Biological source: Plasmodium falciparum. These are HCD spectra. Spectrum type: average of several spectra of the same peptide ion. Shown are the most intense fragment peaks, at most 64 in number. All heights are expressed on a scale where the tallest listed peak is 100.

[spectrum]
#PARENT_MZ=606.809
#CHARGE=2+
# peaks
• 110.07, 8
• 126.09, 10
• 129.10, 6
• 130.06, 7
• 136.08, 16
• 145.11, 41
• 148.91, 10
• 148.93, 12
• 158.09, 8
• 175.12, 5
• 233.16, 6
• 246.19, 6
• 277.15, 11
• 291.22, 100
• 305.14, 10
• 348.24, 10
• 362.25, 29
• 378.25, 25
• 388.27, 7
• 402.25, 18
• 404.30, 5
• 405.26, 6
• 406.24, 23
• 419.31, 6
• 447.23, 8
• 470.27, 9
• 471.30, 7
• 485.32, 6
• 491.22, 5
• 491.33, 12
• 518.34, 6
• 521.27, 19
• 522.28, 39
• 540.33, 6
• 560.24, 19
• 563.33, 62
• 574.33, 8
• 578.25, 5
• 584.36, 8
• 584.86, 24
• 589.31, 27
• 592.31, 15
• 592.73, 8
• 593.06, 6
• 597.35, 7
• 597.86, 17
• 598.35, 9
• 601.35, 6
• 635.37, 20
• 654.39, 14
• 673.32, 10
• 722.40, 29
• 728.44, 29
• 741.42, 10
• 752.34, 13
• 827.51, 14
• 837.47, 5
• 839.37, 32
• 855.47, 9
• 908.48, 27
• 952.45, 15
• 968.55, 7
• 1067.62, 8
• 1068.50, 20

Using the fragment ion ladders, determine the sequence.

The precursor sits at m/z 606.809 with charge 2+, so the neutral mass is 1211.603 Da.

y ions in order from the C-terminus, measured from water plus a proton (19.018):
y1 291.22: +272.20 = K(+144.10)
y2 362.25: +71.03 = A
y 522.28: +160.03 = a gap that may be C + G (this step gives no order)
y 635.37: +113.09 = L/I
y 722.40: +87.03 = S
y 908.48: +186.08 = W
MH+ - last y ion: 304.13 = a gap that may be C + G, after taking off the terminal +144.10 (this step gives no order)

Reading from the N-terminal end, the b series starts at a proton (1.007):
b 305.14: +304.13 = a gap that may be C + G, after taking off the terminal +144.10 (this step gives no order)
b 491.22: +186.08 = W
b 578.25: +87.03 = S

These steps get as far as [gap 304.13]WSL[gap 160.03]AK(itraq4), leaving the gaps open. Mass does not tell L from I, so L stands for either.

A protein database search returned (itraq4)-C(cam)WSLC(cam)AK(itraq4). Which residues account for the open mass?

Gap 304.13 -> (itraq4)-C(cam) (304.133)
Gap 160.03 -> C(cam) (160.031)
Calculated mass 1211.603 Da; observed 1211.603 Da.

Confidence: 0.99
Explained peaks: 145.11 (whole tag) | 277.15 (a1) | 291.22 (y1) | 305.14 (b1) | 362.25 (y2) | 491.22 (b2) | 522.28 (y3) | 560.24 (b3-H2O) | 578.25 (b3) | 635.37 (y4) | 673.32 (b4-H2O) | 722.40 (y5) | 908.48 (y6)